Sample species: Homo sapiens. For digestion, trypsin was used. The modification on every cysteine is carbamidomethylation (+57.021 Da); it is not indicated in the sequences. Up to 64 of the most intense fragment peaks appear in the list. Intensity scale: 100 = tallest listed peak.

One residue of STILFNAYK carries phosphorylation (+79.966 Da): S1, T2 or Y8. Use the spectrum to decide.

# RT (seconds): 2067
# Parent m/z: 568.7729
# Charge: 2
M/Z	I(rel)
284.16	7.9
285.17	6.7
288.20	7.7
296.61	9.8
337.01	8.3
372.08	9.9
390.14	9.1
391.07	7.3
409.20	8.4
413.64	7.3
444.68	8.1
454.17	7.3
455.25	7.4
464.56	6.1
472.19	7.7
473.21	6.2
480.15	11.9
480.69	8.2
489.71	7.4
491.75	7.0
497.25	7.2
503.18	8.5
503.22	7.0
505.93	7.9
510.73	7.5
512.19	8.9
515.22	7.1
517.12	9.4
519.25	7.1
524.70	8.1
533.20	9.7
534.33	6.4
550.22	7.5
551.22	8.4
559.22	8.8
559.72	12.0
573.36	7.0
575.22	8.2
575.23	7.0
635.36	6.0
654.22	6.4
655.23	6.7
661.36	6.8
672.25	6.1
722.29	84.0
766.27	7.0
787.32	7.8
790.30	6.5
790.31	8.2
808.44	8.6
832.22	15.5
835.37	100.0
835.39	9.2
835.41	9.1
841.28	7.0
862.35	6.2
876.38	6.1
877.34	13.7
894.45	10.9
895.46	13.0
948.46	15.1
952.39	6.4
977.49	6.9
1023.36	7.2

Judged by y(5) at 722.29, y(6) at 835.37 and y(7) at 948.46, the fit is to Y8 and not to T2. Fits Y8, not S1: y(5) at 722.29, y(6) at 835.37 and y(7) at 948.46. Result: site Y8, STILFNAY[Phospho]K.

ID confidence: 0.99
Peak labels: b(3)-H2O at 284.16 | y(2) at 390.14 | y(4) at 575.22 | y(5) at 722.29 | y(6) at 835.37 | y(7) at 948.46